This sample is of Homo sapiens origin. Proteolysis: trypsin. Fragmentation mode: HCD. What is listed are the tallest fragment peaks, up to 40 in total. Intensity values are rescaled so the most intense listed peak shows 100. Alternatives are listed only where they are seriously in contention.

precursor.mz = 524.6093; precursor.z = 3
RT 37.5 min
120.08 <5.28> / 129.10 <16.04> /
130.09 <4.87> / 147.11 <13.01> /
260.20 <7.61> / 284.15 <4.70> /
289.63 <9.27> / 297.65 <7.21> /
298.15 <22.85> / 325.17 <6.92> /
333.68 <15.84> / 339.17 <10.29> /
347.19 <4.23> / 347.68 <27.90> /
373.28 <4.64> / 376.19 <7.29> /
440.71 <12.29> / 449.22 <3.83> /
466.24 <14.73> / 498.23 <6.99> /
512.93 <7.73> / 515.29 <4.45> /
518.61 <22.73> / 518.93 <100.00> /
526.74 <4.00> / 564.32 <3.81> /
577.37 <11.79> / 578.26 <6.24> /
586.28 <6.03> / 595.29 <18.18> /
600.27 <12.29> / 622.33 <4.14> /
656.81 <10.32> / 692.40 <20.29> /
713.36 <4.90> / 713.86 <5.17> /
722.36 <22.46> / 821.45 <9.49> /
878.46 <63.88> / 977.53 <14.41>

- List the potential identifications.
  KAEHQ(deam)VGEDGFLLK 99%

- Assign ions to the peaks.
  120.08,imm(F)
129.10,y1-H2O
130.09,y1-NH3
147.11,y1
260.20,y2
289.63,b5-NH3++
298.15,b5++
339.17,b6-NH3++
347.68,b6++
373.28,y3
376.19,b7++
440.71,b8++
449.22,b4-NH3
466.24,b4
498.23,b9++
518.61,parent-H2O+++
518.93,parent-NH3+++
526.74,b10++
577.37,y5
578.26,b5-NH3
595.29,b5
600.27,b11++
622.33,y11++
656.81,b12++
692.40,y6
713.36,b13++
713.86,y13-NH3++
722.36,y13++
821.45,y7
878.46,y8
977.53,y9

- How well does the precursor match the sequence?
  +4.4 ppm, based on a calculated m/z of 524.6070.

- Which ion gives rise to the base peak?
  The signal at m/z 518.93 corresponds to parent-NH3+++, namely the whole peptide after loss of ammonia.

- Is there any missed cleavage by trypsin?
  Number missed: 1, directly after K1.